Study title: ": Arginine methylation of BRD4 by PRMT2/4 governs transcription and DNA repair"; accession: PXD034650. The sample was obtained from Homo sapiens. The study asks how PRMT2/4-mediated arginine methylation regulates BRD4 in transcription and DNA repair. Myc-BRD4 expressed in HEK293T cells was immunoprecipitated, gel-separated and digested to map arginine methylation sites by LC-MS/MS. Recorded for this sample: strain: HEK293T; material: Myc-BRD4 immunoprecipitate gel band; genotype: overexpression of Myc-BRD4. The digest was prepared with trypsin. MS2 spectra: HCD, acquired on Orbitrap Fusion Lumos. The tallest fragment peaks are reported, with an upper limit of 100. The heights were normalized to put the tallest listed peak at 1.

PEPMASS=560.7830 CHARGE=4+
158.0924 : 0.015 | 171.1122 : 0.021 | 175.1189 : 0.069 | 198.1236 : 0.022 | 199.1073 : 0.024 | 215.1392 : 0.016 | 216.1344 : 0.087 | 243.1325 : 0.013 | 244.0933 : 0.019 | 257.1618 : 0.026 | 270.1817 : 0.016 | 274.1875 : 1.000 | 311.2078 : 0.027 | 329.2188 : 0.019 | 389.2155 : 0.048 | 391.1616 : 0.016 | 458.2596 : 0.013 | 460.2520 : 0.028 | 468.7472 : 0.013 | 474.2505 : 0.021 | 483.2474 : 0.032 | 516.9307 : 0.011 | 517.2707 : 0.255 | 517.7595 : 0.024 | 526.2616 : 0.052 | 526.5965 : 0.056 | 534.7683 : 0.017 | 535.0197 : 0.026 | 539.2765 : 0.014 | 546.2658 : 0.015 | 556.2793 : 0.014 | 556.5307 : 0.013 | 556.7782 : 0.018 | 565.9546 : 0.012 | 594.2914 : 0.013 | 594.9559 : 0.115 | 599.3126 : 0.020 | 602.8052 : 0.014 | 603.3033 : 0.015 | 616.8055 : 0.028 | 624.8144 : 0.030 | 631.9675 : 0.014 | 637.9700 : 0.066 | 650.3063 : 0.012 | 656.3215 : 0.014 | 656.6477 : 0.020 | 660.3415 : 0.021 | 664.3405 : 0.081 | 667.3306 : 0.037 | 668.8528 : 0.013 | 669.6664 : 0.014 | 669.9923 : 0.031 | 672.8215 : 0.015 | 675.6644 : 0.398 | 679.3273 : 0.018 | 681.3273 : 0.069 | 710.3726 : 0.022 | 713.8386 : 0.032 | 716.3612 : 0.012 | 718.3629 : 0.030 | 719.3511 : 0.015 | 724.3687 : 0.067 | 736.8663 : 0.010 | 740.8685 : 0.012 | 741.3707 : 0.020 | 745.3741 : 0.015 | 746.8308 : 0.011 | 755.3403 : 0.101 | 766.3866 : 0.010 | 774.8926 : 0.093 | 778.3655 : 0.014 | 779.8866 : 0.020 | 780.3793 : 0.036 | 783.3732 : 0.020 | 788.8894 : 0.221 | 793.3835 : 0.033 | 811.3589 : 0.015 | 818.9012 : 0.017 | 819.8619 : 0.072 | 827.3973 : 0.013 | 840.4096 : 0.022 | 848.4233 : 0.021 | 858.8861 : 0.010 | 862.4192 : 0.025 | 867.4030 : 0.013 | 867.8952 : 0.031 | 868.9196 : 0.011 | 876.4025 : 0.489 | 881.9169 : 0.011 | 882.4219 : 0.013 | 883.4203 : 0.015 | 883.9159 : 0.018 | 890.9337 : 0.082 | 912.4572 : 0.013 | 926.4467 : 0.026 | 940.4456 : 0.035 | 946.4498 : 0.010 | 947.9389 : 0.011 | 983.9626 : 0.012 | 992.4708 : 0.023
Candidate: SKLEAREYRDAQEFGADVR
Est. probability: 99%
Runners-up: none
Chemical formula: C95H150N30O33; Theoretical neutral mass: 2239.0982 Da; Mass error: +2.1 ppm; Backbone bonds with an ion: 15 of 18; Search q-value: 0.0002; Protein match: Bromodomain-containing protein 4 (BRD4, O60885); Taxon: Homo sapiens; Order not fixed by the main ion series: A5-R6, Y8-D10
Peak labels: y1-NH3 (158.0924), y1 (175.1189), b2-H2O (198.1236), b2-NH3 (199.1073), internal LE-CO (215.1392), b2 (216.1344), internal LE (243.1325), internal GAD (244.0933), y2-NH3 (257.1618), y2 (274.1875), b3-H2O (311.2078), b3 (329.2188), y3 (389.2155), internal FGAD (391.1616), b4 (458.2596), y4 (460.2520), b12³⁺ (483.2474), y5 (517.2707), b13³⁺ (526.2616), b13³⁺ 13C (526.5965), parent-H2O⁴⁺ (556.2793), parent-NH3⁴⁺ (556.5307), parent-NH3⁴⁺ 13C (556.7782), b15³⁺ (594.2914), y15³⁺ (594.9559), b10²⁺ (624.8144), y16³⁺ (637.9700), b11²⁺ (660.3415), y6 (664.3405), y17³⁺ (675.6644), y12²⁺ (713.8386), y18³⁺ (718.3629), b12²⁺ (724.3687), y13²⁺ (778.3655), b13-H2O²⁺ (779.8866), b13-NH3²⁺ (780.3793), b13²⁺ (788.8894), y7 (793.3835), b14²⁺ (862.4192), b15-NH3²⁺ (882.4219), y15-NH3²⁺ (883.4203), y15-NH3²⁺ 13C (883.9159), b15²⁺ (890.9337), b16²⁺ (926.4467), y16-NH3²⁺ (947.9389), b17²⁺ (983.9626), y9 (992.4708)